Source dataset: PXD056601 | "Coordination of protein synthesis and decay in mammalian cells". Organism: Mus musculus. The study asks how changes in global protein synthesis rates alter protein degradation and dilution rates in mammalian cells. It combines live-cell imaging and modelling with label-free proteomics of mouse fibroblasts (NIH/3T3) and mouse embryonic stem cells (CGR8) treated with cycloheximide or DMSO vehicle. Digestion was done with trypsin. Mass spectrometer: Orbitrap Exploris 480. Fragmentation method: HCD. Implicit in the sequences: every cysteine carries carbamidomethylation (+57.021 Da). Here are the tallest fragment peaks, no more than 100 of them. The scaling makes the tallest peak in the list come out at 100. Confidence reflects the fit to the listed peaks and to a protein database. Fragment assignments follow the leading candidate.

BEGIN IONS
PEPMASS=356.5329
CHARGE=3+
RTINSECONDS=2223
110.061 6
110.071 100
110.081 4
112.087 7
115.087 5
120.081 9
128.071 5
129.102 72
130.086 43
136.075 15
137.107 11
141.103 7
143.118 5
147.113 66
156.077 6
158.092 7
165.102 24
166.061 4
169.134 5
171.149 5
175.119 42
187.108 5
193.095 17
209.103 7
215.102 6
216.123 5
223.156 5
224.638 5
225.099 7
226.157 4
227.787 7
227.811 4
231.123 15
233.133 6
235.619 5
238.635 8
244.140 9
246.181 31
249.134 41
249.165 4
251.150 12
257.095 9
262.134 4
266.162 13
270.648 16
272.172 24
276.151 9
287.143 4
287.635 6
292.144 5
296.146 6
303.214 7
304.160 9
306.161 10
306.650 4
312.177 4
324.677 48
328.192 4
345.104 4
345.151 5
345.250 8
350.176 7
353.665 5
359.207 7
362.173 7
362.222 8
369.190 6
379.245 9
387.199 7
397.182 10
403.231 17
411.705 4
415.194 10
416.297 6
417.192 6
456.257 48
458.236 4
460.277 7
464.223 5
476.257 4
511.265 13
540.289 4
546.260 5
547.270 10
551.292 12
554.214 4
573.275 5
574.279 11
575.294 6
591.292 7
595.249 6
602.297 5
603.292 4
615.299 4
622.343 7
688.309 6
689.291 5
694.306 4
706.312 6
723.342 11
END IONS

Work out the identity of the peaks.
147.113 y1 +K
246.181 y2 +V
345.250 y3 +V
460.277 y4 +D
266.162 b2 +KH
379.245 b3 +L
723.342 b6 +NDD
362.173 b6^2
411.705 b7^2 +V
129.102 y1-H2O
130.086 y1-NH3
249.134 b2-NH3
362.222 b3-NH3
476.257 b4-NH3
238.635 b4-NH3^2
591.292 b5-NH3
296.146 b5-NH3^2
706.312 b6-NH3
353.665 b6-NH3^2
345.104 NDD internal
110.071 immonium H

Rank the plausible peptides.
1. KHLNDDVVK	99%

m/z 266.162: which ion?
The peak at m/z 266.162 comes from b2, that is, the first 2 residues (KH), charge 1+.